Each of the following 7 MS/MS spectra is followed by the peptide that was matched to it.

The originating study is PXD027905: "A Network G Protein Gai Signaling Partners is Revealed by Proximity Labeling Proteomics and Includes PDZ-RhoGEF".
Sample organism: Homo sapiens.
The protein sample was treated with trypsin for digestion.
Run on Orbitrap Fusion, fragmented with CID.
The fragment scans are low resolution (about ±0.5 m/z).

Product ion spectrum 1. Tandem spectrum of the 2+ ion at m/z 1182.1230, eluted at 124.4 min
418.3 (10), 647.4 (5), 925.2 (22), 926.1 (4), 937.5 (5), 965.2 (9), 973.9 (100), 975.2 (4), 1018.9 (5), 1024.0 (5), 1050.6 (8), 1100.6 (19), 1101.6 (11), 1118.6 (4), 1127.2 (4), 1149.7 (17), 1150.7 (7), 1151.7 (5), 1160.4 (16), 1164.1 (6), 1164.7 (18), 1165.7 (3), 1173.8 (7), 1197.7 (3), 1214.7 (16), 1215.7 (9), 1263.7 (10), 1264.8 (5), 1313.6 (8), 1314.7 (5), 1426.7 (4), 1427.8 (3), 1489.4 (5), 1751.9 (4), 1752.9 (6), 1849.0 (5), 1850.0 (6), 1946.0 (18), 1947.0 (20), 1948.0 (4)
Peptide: (tmt)-STPPPNNLVNPVQELETER
Probability: 0.99
Modified residues: a TMT 6/10/11-plex tag on the N-terminus | Error: -0.7 ppm | Order taken from the database: P5-N7, P11-E14, L15-R19
Fragment assignments: b2 at 418.3 | y5 at 647.4 | y16^2+ at 925.2 | b7 at 937.5 | y17^2+ at 973.9 | y18^2+ at 1024.0 | b8 at 1050.6 | y9 at 1100.6 | y9 iso1 at 1101.6 | b9 at 1149.7 | b9 iso1 at 1150.7 | y10-NH3 at 1197.7 | y10 at 1214.7 | y10 iso1 at 1215.7 | b10 at 1263.7 | b10 iso1 at 1264.8 | y11 at 1313.6 | y11 iso1 at 1314.7 | y12 at 1426.7 | y12 iso1 at 1427.8 | y15 at 1751.9 | y15 iso1 at 1752.9 | y16 at 1849.0 | y16 iso1 at 1850.0 | y17 at 1946.0 | y17 iso1 at 1947.0

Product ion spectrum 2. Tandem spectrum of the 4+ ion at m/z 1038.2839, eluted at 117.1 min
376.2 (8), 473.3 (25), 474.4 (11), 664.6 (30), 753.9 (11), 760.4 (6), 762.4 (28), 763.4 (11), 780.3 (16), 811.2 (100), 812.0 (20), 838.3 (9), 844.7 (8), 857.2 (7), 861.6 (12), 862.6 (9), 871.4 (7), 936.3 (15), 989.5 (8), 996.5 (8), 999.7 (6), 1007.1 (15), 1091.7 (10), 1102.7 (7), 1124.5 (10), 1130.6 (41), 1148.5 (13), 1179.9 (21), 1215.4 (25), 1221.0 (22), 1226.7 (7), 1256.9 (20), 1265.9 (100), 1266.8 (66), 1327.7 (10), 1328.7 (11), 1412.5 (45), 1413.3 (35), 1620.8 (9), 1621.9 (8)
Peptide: (tmt)-DSSTSYTETK(tmt)DPSSGQEVATPPVPQLQVC(cam)EPK(tmt)
Probability: 0.90
Modified residues: a TMT 6/10/11-plex tag on the N-terminus, a TMT 6/10/11-plex tag on K10, carbamidomethylation on C29 and a TMT 6/10/11-plex tag on K32 | Error: +0.8 ppm | Order taken from the database: D1-K10, D11-V18, P21-V23, P24-Q25, C29-E30
Fragment assignments: y1 at 376.2 | y2 at 473.3 | y2 iso1 at 474.4 | y9^2+ at 664.6 | y4 at 762.4 | y4 iso1 at 763.4 | b10^2+ at 780.3 | y12^2+ at 811.2 | y5-NH3 at 844.7 | y5 at 861.6 | y5 iso1 at 862.6 | y6 at 989.5 | y7 at 1102.7 | b18^2+ at 1179.9 | b19^2+ at 1215.4 | b20-H2O^2+ at 1256.9 | b20^2+ at 1265.9 | y9 at 1327.7 | b23^2+ at 1412.5 | y12 at 1620.8 | y12 iso1 at 1621.9

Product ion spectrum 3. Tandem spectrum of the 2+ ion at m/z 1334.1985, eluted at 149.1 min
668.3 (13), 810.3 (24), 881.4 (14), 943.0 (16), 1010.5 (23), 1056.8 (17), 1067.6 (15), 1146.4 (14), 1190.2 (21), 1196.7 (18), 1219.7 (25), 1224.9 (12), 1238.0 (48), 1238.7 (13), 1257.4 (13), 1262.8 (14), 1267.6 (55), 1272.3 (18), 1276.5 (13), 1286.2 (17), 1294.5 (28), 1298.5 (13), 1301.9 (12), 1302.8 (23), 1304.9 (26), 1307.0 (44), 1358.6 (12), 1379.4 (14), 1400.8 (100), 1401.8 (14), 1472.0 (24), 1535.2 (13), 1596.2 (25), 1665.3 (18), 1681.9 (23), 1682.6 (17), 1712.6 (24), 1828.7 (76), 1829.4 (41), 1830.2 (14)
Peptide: (ac)-AAAAGAAAAAAAEGEAPAEMGALLLEK(tmt)
Probability: 0.90
Modified residues: acetylation on the N-terminus and a TMT 6/10/11-plex tag on K27 | Error: +1.4 ppm | Order taken from the database: A1-A9, P17-K27
Fragment assignments: b9 at 668.3 | b11 at 810.3 | b12 at 881.4 | b13 at 1010.5 | b14 at 1067.6 | b15 at 1196.7 | b16 at 1267.6 | y11 at 1400.8 | y11 iso1 at 1401.8 | y12 at 1472.0

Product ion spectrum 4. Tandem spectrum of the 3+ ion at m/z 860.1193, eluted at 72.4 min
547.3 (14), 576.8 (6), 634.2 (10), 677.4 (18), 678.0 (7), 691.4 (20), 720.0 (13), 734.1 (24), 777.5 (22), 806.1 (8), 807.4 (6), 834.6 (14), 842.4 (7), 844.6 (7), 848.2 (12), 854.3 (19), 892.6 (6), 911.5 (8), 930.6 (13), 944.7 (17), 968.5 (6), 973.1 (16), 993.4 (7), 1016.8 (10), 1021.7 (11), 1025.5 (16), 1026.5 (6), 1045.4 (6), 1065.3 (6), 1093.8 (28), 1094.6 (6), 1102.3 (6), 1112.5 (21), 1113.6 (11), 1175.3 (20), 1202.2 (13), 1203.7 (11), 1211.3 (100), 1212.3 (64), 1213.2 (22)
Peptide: (tmt)-YGSGGGSK(tmt)GGSISGGGYGSGGGK(tmt)
Probability: 0.99
Modified residues: a TMT 6/10/11-plex tag on the N-terminus, a TMT 6/10/11-plex tag on K8 and a TMT 6/10/11-plex tag on K23 | Error: -1.2 ppm | Order taken from the database: G2-S3, G4-S7, G9-S11, G16-Y17
Fragment assignments: y4 at 547.3 | b8^2+ at 576.8 | b11^2+ at 677.4 | y6 at 691.4 | b12^2+ at 734.1 | b13^2+ at 777.5 | b14^2+ at 806.1 | b15^2+ at 834.6 | y16^2+ at 892.6 | y8 at 911.5 | b17^2+ at 944.7 | y9 at 968.5 | b18^2+ at 973.1 | b19^2+ at 1016.8 | y20^2+ at 1021.7 | y10 at 1025.5 | y10 iso1 at 1026.5 | y22^2+ at 1093.8 | b22^2+ at 1102.3 | y11 at 1112.5 | y11 iso1 at 1113.6

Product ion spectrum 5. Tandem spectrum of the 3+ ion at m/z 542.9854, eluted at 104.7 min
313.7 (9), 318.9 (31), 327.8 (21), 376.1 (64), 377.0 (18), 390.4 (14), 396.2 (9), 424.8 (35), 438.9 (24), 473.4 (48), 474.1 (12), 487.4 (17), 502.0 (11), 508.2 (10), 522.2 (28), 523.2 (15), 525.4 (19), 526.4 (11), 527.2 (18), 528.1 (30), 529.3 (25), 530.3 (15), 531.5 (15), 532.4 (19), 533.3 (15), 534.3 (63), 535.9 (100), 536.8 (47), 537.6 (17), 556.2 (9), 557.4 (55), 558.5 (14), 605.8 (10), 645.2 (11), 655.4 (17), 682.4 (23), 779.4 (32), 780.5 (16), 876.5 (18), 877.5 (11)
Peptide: (tmt)-LITPPPPPPSPER
Probability: 0.90
Modified residues: a TMT 6/10/11-plex tag on the N-terminus | Error: -0.0 ppm | Order taken from the database: L1-T3, P9-R13
Fragment assignments: y7^2+ at 390.4 | b6^2+ at 424.8 | y8^2+ at 438.9 | b7^2+ at 473.4 | y9^2+ at 487.4 | b8^2+ at 522.2 | y10^2+ at 535.9 | b3 at 557.4 | b3 iso1 at 558.5 | y6 at 682.4 | y7 at 779.4 | y7 iso1 at 780.5 | y8 at 876.5 | y8 iso1 at 877.5

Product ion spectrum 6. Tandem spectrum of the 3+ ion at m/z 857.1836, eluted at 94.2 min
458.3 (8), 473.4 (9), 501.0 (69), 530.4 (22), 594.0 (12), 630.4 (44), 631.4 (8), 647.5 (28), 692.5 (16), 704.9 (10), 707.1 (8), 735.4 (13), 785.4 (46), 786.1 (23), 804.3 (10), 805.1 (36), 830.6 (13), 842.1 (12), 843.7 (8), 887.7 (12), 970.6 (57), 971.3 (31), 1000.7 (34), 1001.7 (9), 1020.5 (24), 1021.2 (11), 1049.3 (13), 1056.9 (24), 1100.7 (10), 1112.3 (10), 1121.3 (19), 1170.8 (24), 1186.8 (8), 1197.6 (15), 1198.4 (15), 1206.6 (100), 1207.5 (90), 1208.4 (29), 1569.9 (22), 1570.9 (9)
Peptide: (tmt)-VEGDLK(tmt)GPEADIK(tmt)GPK(tmt)
Probability: 0.99
Modified residues: a TMT 6/10/11-plex tag on the N-terminus, a TMT 6/10/11-plex tag on K6, a TMT 6/10/11-plex tag on K13 and a TMT 6/10/11-plex tag on K16 | Error: -0.3 ppm | Order taken from the database: G3-D4, L5-K6, P8-E9, A10-D11, P15-K16
Fragment assignments: b2 at 458.3 | y2 at 473.4 | y5^2+ at 501.0 | y3 at 530.4 | y7^2+ at 594.0 | b4 at 630.4 | b4 iso1 at 631.4 | y12^3+ at 647.5 | b9^2+ at 692.5 | y14^3+ at 704.9 | y9^2+ at 707.1 | y10^2+ at 735.4 | b11^2+ at 785.4 | b12^2+ at 842.1 | y4 at 887.7 | y12^2+ at 970.6 | y5 at 1000.7 | y5 iso1 at 1001.7 | b13^2+ at 1020.5 | b14^2+ at 1049.3 | y14^2+ at 1056.9 | b6 at 1100.7 | y15-H2O^2+ at 1112.3 | y15^2+ at 1121.3 | y7 at 1186.8 | b11 at 1569.9 | b11 iso1 at 1570.9

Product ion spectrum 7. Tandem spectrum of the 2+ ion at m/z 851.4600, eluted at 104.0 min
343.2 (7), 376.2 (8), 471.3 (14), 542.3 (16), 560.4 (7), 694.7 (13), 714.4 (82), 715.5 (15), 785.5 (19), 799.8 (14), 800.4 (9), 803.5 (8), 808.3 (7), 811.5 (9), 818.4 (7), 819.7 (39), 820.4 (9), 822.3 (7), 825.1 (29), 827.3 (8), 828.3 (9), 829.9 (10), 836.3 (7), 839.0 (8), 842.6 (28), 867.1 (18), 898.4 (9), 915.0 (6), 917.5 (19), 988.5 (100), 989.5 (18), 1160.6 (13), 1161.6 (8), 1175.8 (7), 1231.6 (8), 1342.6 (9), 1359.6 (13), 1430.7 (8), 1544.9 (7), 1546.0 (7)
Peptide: (tmt)-LQAGDAPSLGAGYPR
Probability: 0.99
Modified residues: a TMT 6/10/11-plex tag on the N-terminus | Error: +0.3 ppm | Order taken from the database: G4-D5, S8-Y13, P14-R15
Fragment assignments: b1 at 343.2 | b2 at 471.3 | b3 at 542.3 | b5 at 714.4 | b5 iso1 at 715.5 | b6 at 785.5 | y8-NH3 at 803.5 | y8 at 820.4 | p-H2O^2+ at 842.6 | y9 at 917.5 | y10 at 988.5 | y10 iso1 at 989.5 | y12 at 1160.6 | y12 iso1 at 1161.6 | y13 at 1231.6 | y14-NH3 at 1342.6 | y14 at 1359.6 | b13 at 1430.7